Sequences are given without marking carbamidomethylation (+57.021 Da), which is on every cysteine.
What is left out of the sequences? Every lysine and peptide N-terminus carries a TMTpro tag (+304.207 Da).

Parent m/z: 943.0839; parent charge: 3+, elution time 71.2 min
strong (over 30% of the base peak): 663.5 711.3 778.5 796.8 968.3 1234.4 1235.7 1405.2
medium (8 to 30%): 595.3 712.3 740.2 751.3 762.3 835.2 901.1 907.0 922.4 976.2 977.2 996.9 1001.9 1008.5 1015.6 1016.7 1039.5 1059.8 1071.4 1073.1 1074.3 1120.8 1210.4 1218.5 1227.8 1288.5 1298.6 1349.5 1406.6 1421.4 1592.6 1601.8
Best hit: GFGDGYNGYGGGPGGGNFGGS(fo)PGYGGGR (0.40)
Annotated peaks: y7 (663.5); y16^2 (711.3); y17^2 (740.2); y8 (778.5); y19^2 (796.8); y9 (835.2); y21^2 (907.0); b18^2 (968.3); b19^2 (996.9); b7 (1015.6); b7 13C (1016.7); y11 (1039.5); y13 (1210.4); b9-NH3 (1218.5); b9 (1235.7); b26^2 (1298.6); b11 (1349.5); b12 (1406.6); y19 (1592.6)

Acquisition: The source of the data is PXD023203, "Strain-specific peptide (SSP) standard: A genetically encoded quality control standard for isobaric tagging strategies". The sample was prepared from Mus musculus. Recorded for this sample: material: liver; mixed channels: liver from 8 mouse strains (129S1/SvImJ, A/J, C57BL/6J, CAST/EiJ, NOD/ShiLtJ, NZO/HlLtJ, PWK/PhJ, WSB/EiJ). For digestion, trypsin was used. These are CID spectra acquired on Orbitrap Eclipse. MS2 resolution: low (0.5 m/z tolerance).